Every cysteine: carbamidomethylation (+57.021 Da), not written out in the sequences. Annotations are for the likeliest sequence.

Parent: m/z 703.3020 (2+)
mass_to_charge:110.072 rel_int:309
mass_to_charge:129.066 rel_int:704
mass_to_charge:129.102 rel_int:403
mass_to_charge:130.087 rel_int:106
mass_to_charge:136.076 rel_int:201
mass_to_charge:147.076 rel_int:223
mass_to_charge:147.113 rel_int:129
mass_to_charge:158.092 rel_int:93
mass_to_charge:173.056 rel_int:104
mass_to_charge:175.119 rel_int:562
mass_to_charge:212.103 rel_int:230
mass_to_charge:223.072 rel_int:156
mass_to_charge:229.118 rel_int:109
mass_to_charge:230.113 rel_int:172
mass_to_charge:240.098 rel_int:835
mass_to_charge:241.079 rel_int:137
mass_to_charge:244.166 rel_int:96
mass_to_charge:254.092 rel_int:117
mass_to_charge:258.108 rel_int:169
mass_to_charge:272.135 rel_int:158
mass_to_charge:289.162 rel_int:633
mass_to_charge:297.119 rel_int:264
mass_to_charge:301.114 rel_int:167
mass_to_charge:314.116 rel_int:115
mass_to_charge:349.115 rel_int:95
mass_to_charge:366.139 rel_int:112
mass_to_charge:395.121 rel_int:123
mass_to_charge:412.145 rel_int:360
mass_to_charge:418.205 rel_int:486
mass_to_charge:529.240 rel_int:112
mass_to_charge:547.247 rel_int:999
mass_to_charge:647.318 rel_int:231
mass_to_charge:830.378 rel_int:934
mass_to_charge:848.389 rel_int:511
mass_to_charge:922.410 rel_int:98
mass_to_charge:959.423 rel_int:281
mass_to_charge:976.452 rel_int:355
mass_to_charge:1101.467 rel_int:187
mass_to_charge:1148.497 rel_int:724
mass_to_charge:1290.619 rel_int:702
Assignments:
- y1 +R, 175.119
- y2 +N, 289.162
- y3 +E, 418.205
- y4 +E, 547.247
- y6 +W[Oxidation]V, 848.389
- y7 +Q, 976.452
- y9 +GD, 1148.497
- b2 +EQ, 258.108
- y1-NH3, 158.092
- y2-NH3, 272.135
- y4-H2O, 529.240
- y6-H2O, 830.378
- y7-NH3, 959.423
- b2-H2O, 240.098
- b2-NH3, 241.079
- b3-H2O, 297.119
- b4-H2O, 412.145
- a2, 230.113
- GD internal, 173.056
- VE internal, 229.118
- QGD internal, 301.114
Matches:
1. EQGDQW[Oxidation]VEENR - moderate, 75%
Precursor neutral mass: 1404.589 Da

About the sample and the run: Organisms in this study: Spodoptera frugiperda and Trichoplusia ni. Experimental condition: strain: Sf21; material: cells; extract: tryptic peptides, high pH reversed-phase prefractionated; method: MaxQuant Andromeda peak list, HCD FTMS. Digested with trypsin. Multiply charged fragments may be listed at their singly charged m/z, since the data were charge-deconvoluted.